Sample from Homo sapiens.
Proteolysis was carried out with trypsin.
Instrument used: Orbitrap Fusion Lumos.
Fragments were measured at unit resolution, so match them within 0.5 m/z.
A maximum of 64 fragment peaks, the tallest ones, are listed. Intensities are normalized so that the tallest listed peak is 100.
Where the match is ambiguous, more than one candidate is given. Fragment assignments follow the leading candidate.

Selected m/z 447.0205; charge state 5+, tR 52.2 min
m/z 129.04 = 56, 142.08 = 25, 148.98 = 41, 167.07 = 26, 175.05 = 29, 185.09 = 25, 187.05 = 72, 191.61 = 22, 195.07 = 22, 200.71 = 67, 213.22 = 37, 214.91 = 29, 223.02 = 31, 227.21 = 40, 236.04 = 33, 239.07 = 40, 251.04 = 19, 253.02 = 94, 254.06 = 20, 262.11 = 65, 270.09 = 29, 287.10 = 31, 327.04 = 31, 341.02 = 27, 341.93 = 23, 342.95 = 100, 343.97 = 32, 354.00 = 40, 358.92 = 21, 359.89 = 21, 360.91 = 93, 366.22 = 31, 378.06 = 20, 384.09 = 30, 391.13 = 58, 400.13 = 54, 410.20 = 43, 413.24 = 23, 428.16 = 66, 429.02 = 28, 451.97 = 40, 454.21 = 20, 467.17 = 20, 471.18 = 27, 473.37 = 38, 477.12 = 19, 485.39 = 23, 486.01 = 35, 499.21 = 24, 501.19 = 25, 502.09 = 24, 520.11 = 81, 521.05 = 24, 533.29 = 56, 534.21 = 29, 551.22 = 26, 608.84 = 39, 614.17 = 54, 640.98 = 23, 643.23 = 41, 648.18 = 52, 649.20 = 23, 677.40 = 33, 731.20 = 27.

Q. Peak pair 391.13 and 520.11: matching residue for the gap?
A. The residue matching the gap of 128.98 is glutamate (E), residue mass 129.04.

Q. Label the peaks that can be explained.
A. 175.05 -> y1+ +R, 262.11 -> y2+ +S, 391.13 -> y3+ +E, 520.11 -> y4+ +E, 648.18 -> y5+ +K, 640.98 -> y10++, 270.09 -> b2+ +LR, 327.04 -> b3+ +G, 428.16 -> b4+ +T, 499.21 -> b5+ +A, 410.20 -> b4-H2O+, 471.18 -> a5+, 467.17 -> b9-H2O++ or y11-H2O+++, 521.05 -> y4+ M+1, 649.20 -> y5+ M+1

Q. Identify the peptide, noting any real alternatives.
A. LRGTADVTHDLQEM(ox)KEESR
Confidence: very strong
Other contenders: -

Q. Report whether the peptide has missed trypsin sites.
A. 2 skipped, after R2 and K15.

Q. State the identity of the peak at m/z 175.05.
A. The peak at m/z 175.05 is assigned to y1+, which represents the last residue (R), charge 1+.

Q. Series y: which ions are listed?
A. y1, y2, y3, y4, y5 and y10.

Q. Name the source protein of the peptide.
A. Solute carrier family 2, facilitated glucose transporter member 1 (SLC2A1, P11166), residues 231 to 249.